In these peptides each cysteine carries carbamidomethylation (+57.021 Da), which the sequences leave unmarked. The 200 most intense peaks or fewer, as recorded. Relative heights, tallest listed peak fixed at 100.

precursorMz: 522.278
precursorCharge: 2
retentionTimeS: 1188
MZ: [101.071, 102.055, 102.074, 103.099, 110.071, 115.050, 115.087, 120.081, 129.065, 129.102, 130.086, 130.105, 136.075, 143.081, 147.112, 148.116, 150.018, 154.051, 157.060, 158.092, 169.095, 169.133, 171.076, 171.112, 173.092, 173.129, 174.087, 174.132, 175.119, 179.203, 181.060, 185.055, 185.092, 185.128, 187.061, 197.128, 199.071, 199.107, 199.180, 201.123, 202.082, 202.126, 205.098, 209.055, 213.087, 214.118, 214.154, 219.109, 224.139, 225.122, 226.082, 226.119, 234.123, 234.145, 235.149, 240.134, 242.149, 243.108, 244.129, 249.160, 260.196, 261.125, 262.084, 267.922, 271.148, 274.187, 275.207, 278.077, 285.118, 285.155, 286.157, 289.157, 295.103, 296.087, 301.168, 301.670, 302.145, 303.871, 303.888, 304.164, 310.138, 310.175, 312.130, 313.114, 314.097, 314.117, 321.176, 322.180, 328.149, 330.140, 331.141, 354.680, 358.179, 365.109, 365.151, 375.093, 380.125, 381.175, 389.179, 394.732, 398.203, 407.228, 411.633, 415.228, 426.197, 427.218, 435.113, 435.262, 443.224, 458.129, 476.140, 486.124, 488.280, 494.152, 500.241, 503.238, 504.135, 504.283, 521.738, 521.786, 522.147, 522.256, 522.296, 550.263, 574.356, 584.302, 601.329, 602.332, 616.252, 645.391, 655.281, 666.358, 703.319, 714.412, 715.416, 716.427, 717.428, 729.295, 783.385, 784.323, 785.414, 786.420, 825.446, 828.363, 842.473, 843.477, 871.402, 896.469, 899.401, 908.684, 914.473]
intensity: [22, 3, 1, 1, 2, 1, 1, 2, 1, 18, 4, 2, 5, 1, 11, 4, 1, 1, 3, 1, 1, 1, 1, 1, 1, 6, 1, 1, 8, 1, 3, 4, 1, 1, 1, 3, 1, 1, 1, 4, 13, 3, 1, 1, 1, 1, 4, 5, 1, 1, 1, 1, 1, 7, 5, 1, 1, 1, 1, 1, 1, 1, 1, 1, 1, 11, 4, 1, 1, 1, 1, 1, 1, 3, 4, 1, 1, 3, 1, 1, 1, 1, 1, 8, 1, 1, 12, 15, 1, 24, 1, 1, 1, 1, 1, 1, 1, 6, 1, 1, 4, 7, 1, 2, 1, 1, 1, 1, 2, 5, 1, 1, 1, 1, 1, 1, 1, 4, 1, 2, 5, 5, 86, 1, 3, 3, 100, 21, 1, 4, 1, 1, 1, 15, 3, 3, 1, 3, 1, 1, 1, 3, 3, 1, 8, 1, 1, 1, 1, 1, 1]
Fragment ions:
175.12 → y1 +R
274.19 → y2 +V
601.33 → y5 +PTE
301.17 → y5^2
714.41 → y6 +I
842.47 → y7 +Q
202.08 → b2 +SN
330.14 → b3 +Q
443.22 → b4 +I
158.09 → y1-17
244.13 → y4-17^2
584.30 → y5-17
825.45 → y7-17
185.06 → b2-17
312.13 → b3-18
313.11 → b3-17
426.20 → b4-17
174.09 → a2
302.15 → a3
415.23 → a4
171.11 → int(PT-28)
199.11 → int(PT)
214.15 → int(QI-28)
242.15 → int(QI)
243.11 → int(NQ)
310.14 → int(PTE-18)
328.15 → int(PTE)
427.22 → int(PTEV)
101.07 → immonium Q
102.06 → immonium E
102.07 → immonium Q M+1
301.67 → y5^2 M+1
314.12 → b3-17 M+1
331.14 → b3 M+1
602.33 → y5 M+1
715.42 → y6 M+1
843.48 → y7 M+1
Peptide matches:
#1 SNQIPTEVR, 0.99
PTMs: none; Bond coverage: 5 of 8; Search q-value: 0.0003; Protein match: FUN14 domain-containing protein 2 (FUNDC2, Q9BWH2); Organism: Homo sapiens; Order not shown by the fragments: S1-N2, P5-E7

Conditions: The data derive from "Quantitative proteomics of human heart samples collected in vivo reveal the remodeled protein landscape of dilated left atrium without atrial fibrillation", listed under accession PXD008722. Taxonomy: Homo sapiens. The sample: material: right atrium biopsy; clinical group: mitral valve regurgitation; fraction: 4. For digestion, trypsin was used. Fragmentation was carried out by HCD, with Q Exactive as the instrument.